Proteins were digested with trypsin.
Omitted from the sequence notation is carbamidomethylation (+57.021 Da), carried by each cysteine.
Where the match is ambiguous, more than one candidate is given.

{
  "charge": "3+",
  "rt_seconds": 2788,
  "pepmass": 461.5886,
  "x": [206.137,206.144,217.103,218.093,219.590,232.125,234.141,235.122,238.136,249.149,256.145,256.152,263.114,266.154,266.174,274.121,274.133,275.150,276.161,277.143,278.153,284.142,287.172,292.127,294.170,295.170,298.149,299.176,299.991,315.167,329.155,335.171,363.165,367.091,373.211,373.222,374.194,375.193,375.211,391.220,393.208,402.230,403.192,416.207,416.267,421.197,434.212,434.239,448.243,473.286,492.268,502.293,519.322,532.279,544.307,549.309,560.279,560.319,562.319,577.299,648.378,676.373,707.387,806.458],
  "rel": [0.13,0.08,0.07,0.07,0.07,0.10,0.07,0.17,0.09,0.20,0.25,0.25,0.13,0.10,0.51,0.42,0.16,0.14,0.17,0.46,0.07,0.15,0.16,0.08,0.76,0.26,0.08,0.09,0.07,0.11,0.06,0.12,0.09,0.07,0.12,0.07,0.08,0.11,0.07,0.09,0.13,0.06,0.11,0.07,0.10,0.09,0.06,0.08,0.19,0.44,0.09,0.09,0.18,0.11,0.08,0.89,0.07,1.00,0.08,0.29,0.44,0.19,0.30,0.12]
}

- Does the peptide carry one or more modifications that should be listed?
  Modifications to report: none.

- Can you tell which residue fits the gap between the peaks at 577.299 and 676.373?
  The difference is 99.074, which corresponds to valine (V), residue mass 99.068.

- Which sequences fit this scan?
  RHPWVFSGAVAR
Match probability: 0.99

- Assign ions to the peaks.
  {"internal-HP": 235.12, "internal-PW-CO": 256.15, "a2": 266.17, "b2-H2O": 276.16, "b2-NH3": 277.14, "internal-PW": 284.14, "b2": 294.17, "internal-GAVA": 299.18, "internal-SGAV": 315.17, "b3-H2O": 373.21, "b3-NH3": 374.19, "b3": 391.22, "y4": 416.27, "y5": 473.29, "a4": 549.31, "b4-NH3": 560.28, "y6": 560.32, "b4": 577.30, "a5": 648.38, "b5": 676.37, "y7": 707.39, "y8": 806.46}

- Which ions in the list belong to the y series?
  y4, y5, y6, y7 and y8.

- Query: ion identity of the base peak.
  The peak at m/z 560.319 is assigned to y6, which represents the last 6 residues (SGAVAR), charge 1+.

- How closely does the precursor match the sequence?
  The calculated value is m/z 461.5862, and the resulting error is +5.2 ppm.

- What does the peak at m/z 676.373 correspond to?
  The ion at m/z 676.373 is b5, corresponding to the first 5 residues (RHPWV), charge 1+.